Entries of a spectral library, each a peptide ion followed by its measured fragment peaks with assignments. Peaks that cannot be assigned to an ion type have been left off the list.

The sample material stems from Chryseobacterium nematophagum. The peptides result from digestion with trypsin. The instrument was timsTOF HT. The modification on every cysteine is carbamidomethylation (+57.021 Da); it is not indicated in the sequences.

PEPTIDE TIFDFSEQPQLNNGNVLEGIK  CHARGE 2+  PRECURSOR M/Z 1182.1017
446.263  3% "y4"
559.346  4% "y5"
624.303  4% "b5"
658.414  2% "y6"
693.330  4% "b6-H2O"
711.336  2% "b6"
822.363  3% "b7-H2O"
840.373  5% "b7"
943.522  3% "y9"
950.426  5% "b8-H2O"
968.433  12% "b8"
1057.571  2% "y10"
1170.656  2% "y11"
1173.094  3% "p-H2O++"
1173.581  5% "p-NH3++"
1395.746  9% "y13"
2001.969  2% "y18"
2103.996  1% "b19"
2132.053  2% "y19-NH3"
2149.060  6% "y19"
2363.189  100% "p"
How sure: 0.99